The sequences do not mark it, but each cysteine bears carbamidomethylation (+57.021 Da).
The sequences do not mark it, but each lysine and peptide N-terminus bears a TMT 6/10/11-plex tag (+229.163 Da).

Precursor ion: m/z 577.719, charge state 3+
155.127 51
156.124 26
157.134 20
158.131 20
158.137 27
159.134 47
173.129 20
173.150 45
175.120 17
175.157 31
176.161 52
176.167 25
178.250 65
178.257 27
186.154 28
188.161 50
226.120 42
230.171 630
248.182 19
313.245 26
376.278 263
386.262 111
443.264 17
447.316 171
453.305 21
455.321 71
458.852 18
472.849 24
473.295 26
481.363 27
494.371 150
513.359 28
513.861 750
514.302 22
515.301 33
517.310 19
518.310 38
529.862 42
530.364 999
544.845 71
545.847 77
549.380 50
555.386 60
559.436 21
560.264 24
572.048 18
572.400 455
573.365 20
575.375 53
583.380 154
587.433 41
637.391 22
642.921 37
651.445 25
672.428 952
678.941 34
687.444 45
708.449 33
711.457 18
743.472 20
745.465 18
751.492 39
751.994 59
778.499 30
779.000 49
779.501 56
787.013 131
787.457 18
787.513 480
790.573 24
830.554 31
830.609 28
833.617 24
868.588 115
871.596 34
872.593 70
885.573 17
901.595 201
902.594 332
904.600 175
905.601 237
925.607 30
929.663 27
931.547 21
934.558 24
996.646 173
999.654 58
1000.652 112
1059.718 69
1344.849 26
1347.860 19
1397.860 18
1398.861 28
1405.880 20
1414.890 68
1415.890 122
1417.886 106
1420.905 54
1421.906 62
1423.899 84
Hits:
1. KKDPQAK, probability 99%
Mods: only the fixed ones | Calculated mass: 1730.1226 Da | Matched intensity: 34% | Cleavages seen: 6 of 6 | Source protein: Stage 0 sporulation protein A homolog (Dhaf_4140, B8FTQ6) | Observed mass: 1730.135 Da
Assigned peaks: [(530.36, "b3++"), (672.43, "y4"), (230.17, "cleaved tag"), (376.28, "y1"), (447.32, "y2"), (1059.72, "b3"), (575.38, "y3"), (587.43, "b1"), (642.92, "b5++"), (472.85, "b2++"), (559.44, "a1"), (787.46, "y5"), (572.05, "p-NH3+++")]

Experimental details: Source species: Desulfitobacterium hafniense DCB-2. The sample: strain: DCB-2; material: cells; extract: OFF-Gel peptide fraction; fraction: 12. Digest: trypsin. The instrument was Orbitrap Fusion Lumos, and the fragmentation method was HCD.